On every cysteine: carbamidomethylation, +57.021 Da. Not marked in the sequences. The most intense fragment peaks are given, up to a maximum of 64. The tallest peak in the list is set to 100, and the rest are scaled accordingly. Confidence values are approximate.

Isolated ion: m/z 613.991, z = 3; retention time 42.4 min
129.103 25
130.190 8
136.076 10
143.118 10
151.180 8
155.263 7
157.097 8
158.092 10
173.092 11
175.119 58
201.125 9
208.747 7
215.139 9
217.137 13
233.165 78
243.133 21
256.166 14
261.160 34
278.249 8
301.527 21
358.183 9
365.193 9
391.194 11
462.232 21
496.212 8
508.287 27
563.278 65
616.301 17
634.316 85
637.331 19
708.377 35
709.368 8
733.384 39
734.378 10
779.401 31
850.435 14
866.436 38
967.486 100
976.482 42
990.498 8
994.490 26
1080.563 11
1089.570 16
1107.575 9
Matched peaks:
a2 129.10
b2 157.10
y1-NH3 158.09
internal AT 173.09
y1 175.12
internal SL 201.13
b3 256.17
y3 391.19
y4 462.23
y5 563.28
y6-H2O 616.30
y6 634.32
y7 733.38
b9 850.44
b11-H2O 976.48
b11 994.49
b12 1107.58
Hits:
- GVVVSHDGVGSLVATATDR, probability 99%
Elemental formula: C77H130N24O28
Monoisotopic mass: 1838.9486 Da
Bond coverage: 10 of 18
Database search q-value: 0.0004
Neutral mass: 1838.951 Da

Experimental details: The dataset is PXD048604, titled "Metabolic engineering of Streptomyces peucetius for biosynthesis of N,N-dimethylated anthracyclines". Sample origin: Streptomyces peucetius subsp. caesius. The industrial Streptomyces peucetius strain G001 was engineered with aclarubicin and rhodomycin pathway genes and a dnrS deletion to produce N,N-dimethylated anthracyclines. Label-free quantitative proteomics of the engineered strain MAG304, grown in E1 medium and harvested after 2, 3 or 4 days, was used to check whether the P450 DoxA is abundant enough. The enzyme used for digestion was trypsin. These are HCD spectra acquired on Q Exactive HF.